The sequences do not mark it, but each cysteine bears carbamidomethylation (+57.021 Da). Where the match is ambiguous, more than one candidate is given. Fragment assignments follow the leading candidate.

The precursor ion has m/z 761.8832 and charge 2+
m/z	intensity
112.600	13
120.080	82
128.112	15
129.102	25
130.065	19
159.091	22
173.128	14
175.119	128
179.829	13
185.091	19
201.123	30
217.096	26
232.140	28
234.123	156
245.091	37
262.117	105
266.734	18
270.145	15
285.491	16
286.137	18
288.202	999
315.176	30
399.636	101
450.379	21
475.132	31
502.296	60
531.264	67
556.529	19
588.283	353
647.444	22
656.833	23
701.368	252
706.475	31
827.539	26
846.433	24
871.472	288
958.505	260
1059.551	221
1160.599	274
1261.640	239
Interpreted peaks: y1 +R = 175.12, y2 +G = 232.14, y6 = 531.26, y7 +G = 588.28, y8 +L = 701.37, y10 +GL = 871.47, y11 +S = 958.51, y12 +T = 1059.55, y13 +T = 1160.60, y14 +T = 1261.64, b2 +NF = 262.12, b2-NH3 = 245.09, a2 = 234.12, imm. F = 120.08
Ranking:
1) NFTTTSGLLGGGGQGR, probability 99%
Monoisotopic mass: 1521.7536 Da | Intensity explained: 60% | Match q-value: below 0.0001 | Precursor neutral mass: 1521.752 Da | Residues the ladder does not order: N1-F2, G7-L8, G11-Q14

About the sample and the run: Sample species: Schistosoma mansoni. Sample details: material: esophageal fragment of adult worm; time: adult, 45 days after mouse infection. Protease: trypsin. The mass spectrometer used for acquisition was Q Exactive HF.